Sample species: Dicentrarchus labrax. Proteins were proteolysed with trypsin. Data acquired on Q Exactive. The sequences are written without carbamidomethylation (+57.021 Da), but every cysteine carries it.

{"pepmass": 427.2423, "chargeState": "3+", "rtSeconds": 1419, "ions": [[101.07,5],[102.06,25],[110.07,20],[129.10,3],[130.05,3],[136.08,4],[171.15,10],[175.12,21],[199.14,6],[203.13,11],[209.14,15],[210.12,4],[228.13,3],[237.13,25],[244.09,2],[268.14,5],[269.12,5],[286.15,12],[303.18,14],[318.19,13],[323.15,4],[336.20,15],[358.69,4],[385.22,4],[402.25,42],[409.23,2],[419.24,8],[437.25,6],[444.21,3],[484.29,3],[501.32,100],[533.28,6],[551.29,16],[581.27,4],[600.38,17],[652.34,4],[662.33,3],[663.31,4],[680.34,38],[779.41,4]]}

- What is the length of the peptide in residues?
  Length: 11 residues.

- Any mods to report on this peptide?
  Nope.

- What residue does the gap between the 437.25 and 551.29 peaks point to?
  The step is 114.04; asparagine (N) has residue mass 114.04 and matches it.

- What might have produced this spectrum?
  #1 HVVTNEVVVQR (confidence 0.99)

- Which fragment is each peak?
  101.07 (Q immonium) | 102.06 (E immonium) | 110.07 (H immonium) | 171.15 (int VV-CO) | 175.12 (y1) | 199.14 (int VV) | 209.14 (a2) | 210.12 (b4-H2O^2+) | 228.13 (int VQ) | 237.13 (b2) | 244.09 (int NE) | 286.15 (y2-NH3) | 303.18 (y2) | 318.19 (b3-H2O) | 336.20 (b3) | 385.22 (y3-NH3) | 402.25 (y3) | 419.24 (b4-H2O) | 437.25 (b4) | 444.21 (int VTNE) | 484.29 (y4-NH3) | 501.32 (y4) | 533.28 (b5-H2O) | 551.29 (b5) | 600.38 (y5) | 652.34 (a6) | 662.33 (b6-H2O) | 663.31 (b6-NH3) | 680.34 (b6) | 779.41 (b7)

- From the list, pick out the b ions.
  b2, b3, b4, b5, b6 and b7.

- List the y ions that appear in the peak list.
  y1, y2, y3, y4 and y5.

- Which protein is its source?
  Gelsolin (gsna, A0A8C4GNV4), residues 127 to 137.